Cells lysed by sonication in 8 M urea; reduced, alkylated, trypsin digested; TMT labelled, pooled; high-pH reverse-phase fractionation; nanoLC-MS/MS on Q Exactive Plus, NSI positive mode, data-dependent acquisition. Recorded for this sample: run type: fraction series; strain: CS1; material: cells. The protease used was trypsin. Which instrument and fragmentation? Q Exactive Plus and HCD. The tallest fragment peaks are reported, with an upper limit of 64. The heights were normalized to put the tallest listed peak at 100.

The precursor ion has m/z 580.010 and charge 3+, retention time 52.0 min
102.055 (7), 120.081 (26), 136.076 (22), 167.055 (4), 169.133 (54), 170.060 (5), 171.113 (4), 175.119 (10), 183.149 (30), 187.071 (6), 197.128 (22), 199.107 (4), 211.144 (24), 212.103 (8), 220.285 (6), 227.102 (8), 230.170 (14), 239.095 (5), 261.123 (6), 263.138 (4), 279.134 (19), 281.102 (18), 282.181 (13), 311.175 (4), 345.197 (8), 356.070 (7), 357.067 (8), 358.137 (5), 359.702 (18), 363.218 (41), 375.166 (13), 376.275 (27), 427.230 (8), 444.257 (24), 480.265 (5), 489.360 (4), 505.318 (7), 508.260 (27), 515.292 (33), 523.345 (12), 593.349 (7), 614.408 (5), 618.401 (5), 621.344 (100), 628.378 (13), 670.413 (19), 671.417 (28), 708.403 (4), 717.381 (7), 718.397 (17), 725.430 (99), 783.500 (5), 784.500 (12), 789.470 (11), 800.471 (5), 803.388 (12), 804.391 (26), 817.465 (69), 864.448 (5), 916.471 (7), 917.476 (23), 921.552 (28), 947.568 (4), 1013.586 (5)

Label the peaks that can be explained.
m/z 175.119: y(1) +R
m/z 444.257: y(4) +PTA
m/z 515.292: y(5) +A
m/z 628.378: y(6) +L
m/z 725.430: y(7) +P
m/z 363.218: y(7)++
m/z 921.552: y(9) +PV
m/z 345.197: b(1) +(tmt)-D
m/z 508.260: b(2) +Y
m/z 621.344: b(3) +L
m/z 718.397: b(4) +P
m/z 817.465: b(5) +V
m/z 1013.586: b(7) +PV
m/z 427.230: y(4)-NH3
m/z 708.403: y(7)-NH3
m/z 480.265: a(2)
m/z 593.349: a(3)
m/z 789.470: a(5)
m/z 169.133: internal PV-CO
m/z 171.113: internal PT-CO
m/z 183.149: internal LP-CO
m/z 197.128: internal PV
m/z 199.107: internal PT
m/z 211.144: internal LP
m/z 282.181: internal PLA
m/z 136.076: imm Y
m/z 230.170: tag ion

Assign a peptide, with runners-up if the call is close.
(tmt)-DYLPVPVPLAPTAR
Est. probability: 0.99

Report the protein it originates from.
Tetratricopeptide repeat-containing protein (E8L03_17825, A0ABX6NLT9), residues 159 to 172 (not unique: other genes encoding it, 1).

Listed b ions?
b1, b2, b3, b4, b5 and b7.

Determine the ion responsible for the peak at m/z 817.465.
The annotation at m/z 817.465 is b(5), which stands for the first 5 residues (DYLPV), charge 1+.

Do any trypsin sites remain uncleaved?
None.